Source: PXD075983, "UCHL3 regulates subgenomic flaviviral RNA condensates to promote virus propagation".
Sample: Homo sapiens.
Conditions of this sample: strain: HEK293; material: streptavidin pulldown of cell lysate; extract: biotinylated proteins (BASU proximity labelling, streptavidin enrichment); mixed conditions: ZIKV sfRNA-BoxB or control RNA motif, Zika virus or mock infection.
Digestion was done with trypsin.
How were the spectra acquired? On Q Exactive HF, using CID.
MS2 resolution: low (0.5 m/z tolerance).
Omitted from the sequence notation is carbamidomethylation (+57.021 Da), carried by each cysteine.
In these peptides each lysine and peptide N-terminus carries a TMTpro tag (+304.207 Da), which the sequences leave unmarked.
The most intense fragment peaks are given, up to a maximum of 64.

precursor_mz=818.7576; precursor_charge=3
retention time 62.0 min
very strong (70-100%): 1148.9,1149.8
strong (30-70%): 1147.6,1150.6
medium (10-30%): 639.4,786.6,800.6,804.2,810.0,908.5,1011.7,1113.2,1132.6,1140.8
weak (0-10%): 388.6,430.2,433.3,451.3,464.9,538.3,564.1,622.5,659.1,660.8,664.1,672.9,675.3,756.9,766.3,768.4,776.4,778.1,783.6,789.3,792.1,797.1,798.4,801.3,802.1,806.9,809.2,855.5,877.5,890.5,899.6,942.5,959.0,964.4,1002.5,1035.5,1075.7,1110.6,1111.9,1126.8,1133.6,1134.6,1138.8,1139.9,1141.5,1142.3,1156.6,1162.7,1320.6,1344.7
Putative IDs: no reliable match
Neutral mass: 2453.251 Da